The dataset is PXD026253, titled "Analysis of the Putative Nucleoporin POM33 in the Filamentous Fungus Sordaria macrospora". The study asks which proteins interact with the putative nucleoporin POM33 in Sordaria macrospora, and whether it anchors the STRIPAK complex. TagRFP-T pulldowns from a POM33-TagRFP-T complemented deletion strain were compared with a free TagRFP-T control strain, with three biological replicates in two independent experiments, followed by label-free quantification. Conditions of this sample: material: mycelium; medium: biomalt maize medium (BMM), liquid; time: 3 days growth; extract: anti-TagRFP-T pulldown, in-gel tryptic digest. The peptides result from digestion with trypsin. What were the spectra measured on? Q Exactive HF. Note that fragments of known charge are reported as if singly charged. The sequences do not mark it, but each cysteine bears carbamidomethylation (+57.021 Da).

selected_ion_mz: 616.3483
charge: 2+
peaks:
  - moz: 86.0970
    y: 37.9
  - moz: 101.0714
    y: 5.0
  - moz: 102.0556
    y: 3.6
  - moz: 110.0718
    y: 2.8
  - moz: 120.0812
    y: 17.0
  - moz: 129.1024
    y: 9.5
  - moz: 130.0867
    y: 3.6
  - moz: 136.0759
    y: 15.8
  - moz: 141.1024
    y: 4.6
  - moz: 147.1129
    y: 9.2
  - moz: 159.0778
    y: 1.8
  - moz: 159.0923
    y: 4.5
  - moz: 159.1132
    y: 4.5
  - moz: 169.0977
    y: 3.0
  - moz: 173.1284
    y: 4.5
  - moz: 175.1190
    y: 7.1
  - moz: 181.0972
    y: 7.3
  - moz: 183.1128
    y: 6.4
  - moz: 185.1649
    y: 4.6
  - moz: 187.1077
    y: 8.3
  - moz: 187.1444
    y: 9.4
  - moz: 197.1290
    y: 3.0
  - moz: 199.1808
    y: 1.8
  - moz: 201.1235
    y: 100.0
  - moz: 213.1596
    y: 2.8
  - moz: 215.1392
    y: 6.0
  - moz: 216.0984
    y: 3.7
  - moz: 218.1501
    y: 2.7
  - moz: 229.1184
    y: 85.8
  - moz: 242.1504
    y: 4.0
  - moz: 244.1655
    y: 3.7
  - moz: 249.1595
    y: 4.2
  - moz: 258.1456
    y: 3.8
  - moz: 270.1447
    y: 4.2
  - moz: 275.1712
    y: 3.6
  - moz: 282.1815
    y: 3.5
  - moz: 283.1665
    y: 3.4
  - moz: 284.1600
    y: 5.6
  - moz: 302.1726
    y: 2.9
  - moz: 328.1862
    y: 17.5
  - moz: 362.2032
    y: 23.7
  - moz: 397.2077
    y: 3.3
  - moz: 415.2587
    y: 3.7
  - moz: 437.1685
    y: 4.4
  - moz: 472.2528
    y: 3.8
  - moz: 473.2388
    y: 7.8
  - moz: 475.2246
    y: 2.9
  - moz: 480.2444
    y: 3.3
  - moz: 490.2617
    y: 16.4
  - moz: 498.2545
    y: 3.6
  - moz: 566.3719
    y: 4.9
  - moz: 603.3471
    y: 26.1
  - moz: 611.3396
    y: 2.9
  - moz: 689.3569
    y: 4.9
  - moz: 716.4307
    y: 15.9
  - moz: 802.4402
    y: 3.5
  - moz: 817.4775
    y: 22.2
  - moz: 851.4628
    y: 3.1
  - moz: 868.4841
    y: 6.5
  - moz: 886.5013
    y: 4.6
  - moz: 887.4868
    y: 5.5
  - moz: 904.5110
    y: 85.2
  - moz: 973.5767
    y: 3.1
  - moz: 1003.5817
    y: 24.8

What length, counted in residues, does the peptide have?
Its length is 11 residues.

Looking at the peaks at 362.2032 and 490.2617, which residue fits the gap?
The gap comes to 128.0585. The residue that fits is glutamine (Q), residue mass 128.0586.

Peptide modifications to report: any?
Negative.

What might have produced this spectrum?
DLVSTLLQSQK (confident)

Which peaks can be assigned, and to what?
86.10 -> immonium L/I, 101.07 -> immonium Q, 129.10 -> y1-H2O, 130.09 -> y1-NH3, 147.11 -> y1, 159.11 -> internal VS-CO, 169.10 -> internal VS-H2O, 185.16 -> internal LV-CO, 187.11 -> internal VS, 187.14 -> internal TL-CO, 197.13 -> internal TL-H2O, 201.12 -> a2, 213.16 -> internal LV, 215.14 -> internal TL, 216.10 -> internal QS, 229.12 -> b2, 242.15 -> internal LQ, 258.15 -> y2-NH3, 275.17 -> y2, 284.16 -> internal STL-H2O, 302.17 -> internal STL, 328.19 -> b3, 362.20 -> y3, 397.21 -> b4-H2O, 472.25 -> y4-H2O, 473.24 -> y4-NH3, 490.26 -> y4, 498.25 -> b5-H2O, 603.35 -> y5, 611.34 -> b6-H2O, 716.43 -> y6, 817.48 -> y7, 886.50 -> y8-H2O, 887.49 -> y8-NH3, 904.51 -> y8, 1003.58 -> y9

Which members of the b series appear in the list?
b2 and b3.

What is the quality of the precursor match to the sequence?
The mass error is +0.1 ppm, as the calculated m/z is 616.3483.